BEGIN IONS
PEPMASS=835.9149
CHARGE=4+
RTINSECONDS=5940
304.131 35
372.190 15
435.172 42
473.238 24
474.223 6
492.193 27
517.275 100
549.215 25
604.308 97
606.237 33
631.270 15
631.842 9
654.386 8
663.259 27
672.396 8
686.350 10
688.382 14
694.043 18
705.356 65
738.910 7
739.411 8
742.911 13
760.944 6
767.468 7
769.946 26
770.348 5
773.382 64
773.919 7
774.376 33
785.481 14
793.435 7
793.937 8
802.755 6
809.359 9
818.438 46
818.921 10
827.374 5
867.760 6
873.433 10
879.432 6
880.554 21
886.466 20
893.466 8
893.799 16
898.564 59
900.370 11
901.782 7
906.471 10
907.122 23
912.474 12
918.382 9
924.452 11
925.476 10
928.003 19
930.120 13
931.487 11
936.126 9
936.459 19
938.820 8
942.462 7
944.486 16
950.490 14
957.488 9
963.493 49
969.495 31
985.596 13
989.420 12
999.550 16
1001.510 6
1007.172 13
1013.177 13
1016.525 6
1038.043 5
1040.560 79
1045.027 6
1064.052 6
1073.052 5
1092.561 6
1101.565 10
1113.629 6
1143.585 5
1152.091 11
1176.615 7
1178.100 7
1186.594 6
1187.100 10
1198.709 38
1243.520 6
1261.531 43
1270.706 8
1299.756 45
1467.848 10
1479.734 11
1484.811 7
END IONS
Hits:
  [Formyl]-FGAMGGGGPSAAGGGTPQPTATPTLNQLLTSPSSAR (weak, 40%)
Observed mass: 3339.630 Da
Fragment matches:
517.275 → y5
604.308 → y6 +S
705.356 → y7 +T
818.438 → y8 +L
1484.811 → y14
742.911 → y14^2+
793.435 → y15^2+ +T
928.003 → y18^2+ +PTA
1040.560 → y20^2+ +PQ
1176.615 → y24^2+
304.131 → b3 +[Formyl]-FGA
435.172 → b4 +M
492.193 → b5 +G
549.215 → b6 +G
606.237 → b7 +G
663.259 → b8 +G
918.382 → b11 +PSA
989.420 → b12 +A
1261.531 → b16
900.370 → b11-H2O
1243.520 → b16-H2O
793.937 → y15^2+ isotope

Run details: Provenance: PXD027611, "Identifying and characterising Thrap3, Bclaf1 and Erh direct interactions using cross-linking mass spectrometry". Sample species: Mus musculus. Sample conditions: strain: mouse embryonic stem cells; material: nuclear extract; treatment: DSSO cross-linking; extract: anti-ARID1A immunoprecipitation, high-pH reversed-phase fractionated. The protein sample was treated with trypsin for digestion. Setup: Orbitrap Fusion Lumos, CID.